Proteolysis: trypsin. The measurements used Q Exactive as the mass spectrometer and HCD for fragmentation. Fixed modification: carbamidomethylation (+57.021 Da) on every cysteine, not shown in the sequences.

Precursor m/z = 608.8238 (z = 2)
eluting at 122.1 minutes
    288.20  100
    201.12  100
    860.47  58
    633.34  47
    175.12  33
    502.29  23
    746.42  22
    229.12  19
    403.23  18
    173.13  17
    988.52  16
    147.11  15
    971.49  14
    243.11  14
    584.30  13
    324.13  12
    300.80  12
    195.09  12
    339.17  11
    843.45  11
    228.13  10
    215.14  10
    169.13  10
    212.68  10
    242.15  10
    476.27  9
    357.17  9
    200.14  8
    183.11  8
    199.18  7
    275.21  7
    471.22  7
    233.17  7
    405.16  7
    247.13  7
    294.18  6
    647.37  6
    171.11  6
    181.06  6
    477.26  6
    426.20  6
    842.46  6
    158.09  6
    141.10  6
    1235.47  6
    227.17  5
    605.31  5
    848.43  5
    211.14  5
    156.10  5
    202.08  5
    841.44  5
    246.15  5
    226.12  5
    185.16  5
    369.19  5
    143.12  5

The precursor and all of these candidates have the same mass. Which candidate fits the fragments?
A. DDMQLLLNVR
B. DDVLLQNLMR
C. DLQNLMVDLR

Answer: C, DLQNLMVDLR.

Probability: 99%
What each peak is: 288.20 -> y_2; 201.12 -> a_2; 860.47 -> y_7; 633.34 -> y_5; 175.12 -> y_1; 502.29 -> y_4; 746.42 -> y_6; 229.12 -> b_2; 403.23 -> y_3; 988.52 -> y_8; 971.49 -> y_8-NH3; 243.11 -> int. QN; 584.30 -> b_5; 339.17 -> b_3-H2O; 228.13 -> int. NL; 242.15 -> int. LQ; 357.17 -> b_3; 200.14 -> int. NL-CO; 471.22 -> b_4; 842.46 -> y_7-H2O; 158.09 -> y_1-NH3